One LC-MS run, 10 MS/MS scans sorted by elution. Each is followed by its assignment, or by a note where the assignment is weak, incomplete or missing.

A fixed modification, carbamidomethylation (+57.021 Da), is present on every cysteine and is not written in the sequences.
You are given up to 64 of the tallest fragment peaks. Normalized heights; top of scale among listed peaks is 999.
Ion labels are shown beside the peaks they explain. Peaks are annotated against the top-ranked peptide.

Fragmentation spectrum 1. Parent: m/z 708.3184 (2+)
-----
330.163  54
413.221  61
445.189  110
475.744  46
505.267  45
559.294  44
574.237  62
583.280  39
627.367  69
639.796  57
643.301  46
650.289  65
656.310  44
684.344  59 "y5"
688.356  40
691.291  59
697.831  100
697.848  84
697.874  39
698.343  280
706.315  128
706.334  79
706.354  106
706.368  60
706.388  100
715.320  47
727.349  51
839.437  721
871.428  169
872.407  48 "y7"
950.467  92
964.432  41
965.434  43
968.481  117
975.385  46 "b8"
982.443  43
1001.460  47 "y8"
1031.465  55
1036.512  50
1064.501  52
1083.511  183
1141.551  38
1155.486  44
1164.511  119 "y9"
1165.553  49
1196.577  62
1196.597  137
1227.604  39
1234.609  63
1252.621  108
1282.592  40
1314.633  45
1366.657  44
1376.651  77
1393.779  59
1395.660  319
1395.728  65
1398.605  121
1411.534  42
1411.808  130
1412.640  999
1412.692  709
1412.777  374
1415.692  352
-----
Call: NHYETSQDFFK - 0.90
Calculated mass: 1414.6153 Da
Explained intensity: 4%
Backbone bonds with an ion: 5 of 10

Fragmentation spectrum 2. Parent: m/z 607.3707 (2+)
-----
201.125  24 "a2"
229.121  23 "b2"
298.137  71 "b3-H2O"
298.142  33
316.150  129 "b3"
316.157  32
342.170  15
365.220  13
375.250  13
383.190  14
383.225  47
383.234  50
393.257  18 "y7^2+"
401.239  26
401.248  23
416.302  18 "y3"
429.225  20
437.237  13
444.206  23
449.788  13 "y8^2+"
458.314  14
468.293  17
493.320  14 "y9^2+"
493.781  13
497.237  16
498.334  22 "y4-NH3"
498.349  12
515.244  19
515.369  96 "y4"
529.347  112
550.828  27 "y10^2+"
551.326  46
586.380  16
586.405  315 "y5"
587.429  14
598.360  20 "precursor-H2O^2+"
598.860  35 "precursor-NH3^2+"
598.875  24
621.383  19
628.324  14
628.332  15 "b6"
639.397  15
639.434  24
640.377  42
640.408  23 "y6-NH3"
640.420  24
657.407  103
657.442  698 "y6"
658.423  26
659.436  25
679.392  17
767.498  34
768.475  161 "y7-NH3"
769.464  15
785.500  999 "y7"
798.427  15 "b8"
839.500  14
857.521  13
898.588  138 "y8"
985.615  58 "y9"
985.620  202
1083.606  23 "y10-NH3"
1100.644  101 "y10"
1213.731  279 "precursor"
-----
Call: LDSIQAAVLRK - 0.99
Calculated mass: 1212.7190 Da
Explained intensity: 73%
Backbone bonds with an ion: 8 of 10

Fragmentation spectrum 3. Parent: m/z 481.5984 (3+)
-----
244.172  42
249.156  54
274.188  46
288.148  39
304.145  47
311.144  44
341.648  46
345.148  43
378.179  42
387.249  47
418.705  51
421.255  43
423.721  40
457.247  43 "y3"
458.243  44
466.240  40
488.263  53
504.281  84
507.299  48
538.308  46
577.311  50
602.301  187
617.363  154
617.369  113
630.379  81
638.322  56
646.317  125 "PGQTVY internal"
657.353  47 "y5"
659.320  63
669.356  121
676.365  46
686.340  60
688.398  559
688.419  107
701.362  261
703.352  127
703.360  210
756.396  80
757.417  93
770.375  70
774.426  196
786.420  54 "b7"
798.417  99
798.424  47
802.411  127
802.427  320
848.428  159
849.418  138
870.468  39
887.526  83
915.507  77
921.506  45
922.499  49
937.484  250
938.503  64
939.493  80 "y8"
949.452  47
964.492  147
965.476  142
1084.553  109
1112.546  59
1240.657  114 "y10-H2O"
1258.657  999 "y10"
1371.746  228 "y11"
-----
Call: AIYRPGQTVYFK - 0.85; another sequence or form - 0.15
Calculated mass: 1441.7718 Da
Explained intensity: 23%
Backbone bonds with an ion: 5 of 11

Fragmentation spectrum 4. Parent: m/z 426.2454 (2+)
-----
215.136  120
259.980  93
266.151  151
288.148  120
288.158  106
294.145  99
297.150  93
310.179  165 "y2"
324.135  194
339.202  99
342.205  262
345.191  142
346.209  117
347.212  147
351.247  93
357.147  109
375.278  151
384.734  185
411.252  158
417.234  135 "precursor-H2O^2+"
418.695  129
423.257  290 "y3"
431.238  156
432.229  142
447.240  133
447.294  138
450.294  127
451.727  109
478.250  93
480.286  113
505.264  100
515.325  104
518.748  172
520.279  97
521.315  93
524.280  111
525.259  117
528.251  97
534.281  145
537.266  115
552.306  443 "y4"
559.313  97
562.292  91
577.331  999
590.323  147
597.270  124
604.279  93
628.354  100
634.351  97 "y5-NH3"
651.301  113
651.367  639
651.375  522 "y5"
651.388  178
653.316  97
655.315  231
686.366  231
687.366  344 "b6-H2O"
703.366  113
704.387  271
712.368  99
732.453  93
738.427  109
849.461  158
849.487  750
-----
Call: SIVEIYK - 0.95
Calculated mass: 850.4800 Da
Explained intensity: 17%
Backbone bonds with an ion: 4 of 6

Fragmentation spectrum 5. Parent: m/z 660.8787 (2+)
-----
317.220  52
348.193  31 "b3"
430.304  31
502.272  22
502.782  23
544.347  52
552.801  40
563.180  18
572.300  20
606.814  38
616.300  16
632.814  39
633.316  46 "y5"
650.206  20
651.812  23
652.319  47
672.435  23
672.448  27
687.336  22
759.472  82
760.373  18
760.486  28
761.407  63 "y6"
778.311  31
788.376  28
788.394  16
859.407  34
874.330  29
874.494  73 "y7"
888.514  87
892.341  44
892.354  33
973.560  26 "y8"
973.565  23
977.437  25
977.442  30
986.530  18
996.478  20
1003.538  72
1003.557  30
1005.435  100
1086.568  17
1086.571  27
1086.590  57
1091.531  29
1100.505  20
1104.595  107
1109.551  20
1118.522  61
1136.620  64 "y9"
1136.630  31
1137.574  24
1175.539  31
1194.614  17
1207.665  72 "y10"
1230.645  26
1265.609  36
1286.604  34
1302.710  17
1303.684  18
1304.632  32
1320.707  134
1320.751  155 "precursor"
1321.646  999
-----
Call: IAYVLKEEDLK - 0.90
Calculated mass: 1319.7337 Da
Explained intensity: 15%
Backbone bonds with an ion: 6 of 10

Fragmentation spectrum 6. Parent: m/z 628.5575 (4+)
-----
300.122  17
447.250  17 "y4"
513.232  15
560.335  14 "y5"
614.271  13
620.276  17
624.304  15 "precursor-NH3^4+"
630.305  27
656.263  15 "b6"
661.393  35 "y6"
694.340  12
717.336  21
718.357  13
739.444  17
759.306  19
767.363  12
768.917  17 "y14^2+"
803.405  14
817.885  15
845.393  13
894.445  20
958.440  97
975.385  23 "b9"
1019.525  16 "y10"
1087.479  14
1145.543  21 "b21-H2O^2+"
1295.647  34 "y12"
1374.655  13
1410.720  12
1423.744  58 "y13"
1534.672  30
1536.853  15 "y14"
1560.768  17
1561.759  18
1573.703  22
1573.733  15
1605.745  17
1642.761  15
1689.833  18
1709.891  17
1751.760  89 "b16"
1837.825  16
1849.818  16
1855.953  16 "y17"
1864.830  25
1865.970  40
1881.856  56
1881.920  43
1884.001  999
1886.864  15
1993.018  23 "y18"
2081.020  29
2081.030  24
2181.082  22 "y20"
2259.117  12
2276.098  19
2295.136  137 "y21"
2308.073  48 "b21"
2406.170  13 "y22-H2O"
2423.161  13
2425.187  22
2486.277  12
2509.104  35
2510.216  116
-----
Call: SENTSHFGDIKFESGDVTIKDGK - 0.99
Calculated mass: 2510.1925 Da
Explained intensity: 24%
Backbone bonds with an ion: 13 of 22

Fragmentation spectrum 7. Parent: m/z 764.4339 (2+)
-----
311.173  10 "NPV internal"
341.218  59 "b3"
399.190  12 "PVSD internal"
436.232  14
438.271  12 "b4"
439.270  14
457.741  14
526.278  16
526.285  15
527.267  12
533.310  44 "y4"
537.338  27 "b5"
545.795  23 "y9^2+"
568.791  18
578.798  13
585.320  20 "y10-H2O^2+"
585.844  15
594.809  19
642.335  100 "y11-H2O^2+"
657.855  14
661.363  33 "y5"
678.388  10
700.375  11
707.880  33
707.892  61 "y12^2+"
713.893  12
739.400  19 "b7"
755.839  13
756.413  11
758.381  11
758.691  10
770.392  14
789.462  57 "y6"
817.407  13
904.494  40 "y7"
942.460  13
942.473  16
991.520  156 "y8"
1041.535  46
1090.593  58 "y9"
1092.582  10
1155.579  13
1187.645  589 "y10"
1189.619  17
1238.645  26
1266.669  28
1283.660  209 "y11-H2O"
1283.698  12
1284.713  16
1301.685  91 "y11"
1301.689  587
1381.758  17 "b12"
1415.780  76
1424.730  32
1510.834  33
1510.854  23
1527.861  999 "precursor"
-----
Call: IINPVSDKQTWVK - 0.99
Calculated mass: 1526.8457 Da
Explained intensity: 68%
Backbone bonds with an ion: 10 of 12

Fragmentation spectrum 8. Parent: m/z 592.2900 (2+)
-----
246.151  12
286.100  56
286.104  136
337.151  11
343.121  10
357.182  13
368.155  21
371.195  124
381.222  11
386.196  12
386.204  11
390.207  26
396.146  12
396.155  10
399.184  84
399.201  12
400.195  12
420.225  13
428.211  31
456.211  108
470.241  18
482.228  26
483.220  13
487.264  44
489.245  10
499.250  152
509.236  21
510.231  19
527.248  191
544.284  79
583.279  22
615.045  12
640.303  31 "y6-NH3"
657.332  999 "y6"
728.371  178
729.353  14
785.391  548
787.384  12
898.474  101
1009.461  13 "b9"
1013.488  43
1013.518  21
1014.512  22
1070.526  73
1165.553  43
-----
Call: HLFEAAENPR - 0.40; another sequence or form - 0.60

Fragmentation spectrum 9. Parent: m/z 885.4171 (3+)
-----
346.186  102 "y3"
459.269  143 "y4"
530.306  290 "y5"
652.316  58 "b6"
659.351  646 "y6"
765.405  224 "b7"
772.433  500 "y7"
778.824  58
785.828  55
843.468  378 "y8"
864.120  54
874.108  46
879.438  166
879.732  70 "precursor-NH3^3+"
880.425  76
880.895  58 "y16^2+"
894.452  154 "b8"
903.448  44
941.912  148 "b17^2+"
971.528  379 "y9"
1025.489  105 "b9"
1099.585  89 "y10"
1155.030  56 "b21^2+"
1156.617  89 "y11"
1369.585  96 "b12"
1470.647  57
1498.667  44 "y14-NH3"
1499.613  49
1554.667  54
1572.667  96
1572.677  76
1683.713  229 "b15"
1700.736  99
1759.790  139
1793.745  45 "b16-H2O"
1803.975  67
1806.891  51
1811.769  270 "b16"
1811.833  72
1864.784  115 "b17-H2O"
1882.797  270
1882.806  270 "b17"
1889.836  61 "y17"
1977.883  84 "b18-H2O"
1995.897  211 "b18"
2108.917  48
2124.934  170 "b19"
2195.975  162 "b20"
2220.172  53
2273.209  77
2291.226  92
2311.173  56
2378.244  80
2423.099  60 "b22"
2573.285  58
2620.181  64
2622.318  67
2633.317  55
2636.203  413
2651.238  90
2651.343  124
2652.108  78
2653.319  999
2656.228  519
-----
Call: SRGFGFIEMNDDEGQQAIEALNGR - 0.99
Calculated mass: 2653.2191 Da
Explained intensity: 55%
Backbone bonds with an ion: 15 of 23

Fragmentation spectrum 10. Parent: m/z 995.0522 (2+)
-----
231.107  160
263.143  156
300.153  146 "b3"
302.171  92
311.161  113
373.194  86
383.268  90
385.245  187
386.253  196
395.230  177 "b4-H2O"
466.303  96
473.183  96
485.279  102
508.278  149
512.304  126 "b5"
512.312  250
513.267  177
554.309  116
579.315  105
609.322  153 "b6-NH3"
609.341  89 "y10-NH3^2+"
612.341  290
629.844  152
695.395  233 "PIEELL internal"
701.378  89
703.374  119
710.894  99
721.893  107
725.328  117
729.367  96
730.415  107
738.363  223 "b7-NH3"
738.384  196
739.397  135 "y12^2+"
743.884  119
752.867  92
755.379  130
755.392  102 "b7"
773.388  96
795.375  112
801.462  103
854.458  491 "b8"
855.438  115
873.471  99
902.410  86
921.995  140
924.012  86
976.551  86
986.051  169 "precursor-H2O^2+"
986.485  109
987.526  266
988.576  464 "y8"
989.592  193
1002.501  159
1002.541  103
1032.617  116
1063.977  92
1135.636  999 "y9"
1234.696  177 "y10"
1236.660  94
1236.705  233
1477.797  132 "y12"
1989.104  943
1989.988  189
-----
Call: EIGLVNEVFPIEELLFK - 0.90
Calculated mass: 1988.0870 Da
Explained intensity: 34%
Backbone bonds with an ion: 5 of 16

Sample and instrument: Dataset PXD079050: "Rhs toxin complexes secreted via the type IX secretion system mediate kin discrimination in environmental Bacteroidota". The biological material was derived from Chryseobacterium nematophagum. Overnight culture supernatants were filtered and proteins precipitated with TCA, then digested with trypsin by FASP. Peptides were run by nanoLC on a C18 Aurora column coupled to a timsTOF HT in DDA-PASEF mode. Sample details: material: culture supernatant (secreted proteins); time: overnight culture; extract: TCA precipitation. Proteins were digested with trypsin. Recorded on timsTOF HT.